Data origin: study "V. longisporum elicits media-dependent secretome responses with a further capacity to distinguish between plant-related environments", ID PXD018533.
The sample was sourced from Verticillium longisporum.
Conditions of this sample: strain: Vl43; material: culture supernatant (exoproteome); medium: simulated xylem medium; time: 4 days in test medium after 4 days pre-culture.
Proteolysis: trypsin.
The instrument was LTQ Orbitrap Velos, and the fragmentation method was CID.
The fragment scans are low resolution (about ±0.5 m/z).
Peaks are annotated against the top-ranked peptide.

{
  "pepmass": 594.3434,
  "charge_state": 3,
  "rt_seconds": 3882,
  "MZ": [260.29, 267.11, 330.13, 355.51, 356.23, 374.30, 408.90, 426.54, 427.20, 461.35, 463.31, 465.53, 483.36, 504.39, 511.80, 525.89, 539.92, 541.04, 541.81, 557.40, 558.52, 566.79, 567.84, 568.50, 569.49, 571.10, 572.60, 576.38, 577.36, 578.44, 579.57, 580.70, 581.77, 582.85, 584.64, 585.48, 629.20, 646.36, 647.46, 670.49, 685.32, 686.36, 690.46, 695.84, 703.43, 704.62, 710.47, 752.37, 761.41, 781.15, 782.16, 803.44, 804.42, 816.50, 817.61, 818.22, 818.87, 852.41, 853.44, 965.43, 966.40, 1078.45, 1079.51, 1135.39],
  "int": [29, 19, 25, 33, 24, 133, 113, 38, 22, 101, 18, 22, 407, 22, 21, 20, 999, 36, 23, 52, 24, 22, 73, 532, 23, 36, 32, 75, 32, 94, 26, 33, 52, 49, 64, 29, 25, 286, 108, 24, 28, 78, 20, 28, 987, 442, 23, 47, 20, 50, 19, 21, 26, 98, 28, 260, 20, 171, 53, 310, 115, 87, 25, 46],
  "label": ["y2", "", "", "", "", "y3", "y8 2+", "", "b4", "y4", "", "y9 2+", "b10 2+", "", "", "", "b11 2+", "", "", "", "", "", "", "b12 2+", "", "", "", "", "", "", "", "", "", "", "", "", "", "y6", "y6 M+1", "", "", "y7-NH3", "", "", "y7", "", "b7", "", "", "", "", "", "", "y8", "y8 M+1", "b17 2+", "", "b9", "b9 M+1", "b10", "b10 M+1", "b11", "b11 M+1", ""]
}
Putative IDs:
* SPELAVLAALLGGQSNIK (99%)
Modifications: none
Theoretical neutral mass: 1780.0094 Da
Error: -0.6 ppm
Cleavages seen: 10 of 17
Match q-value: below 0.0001
Measured neutral mass: 1780.008 Da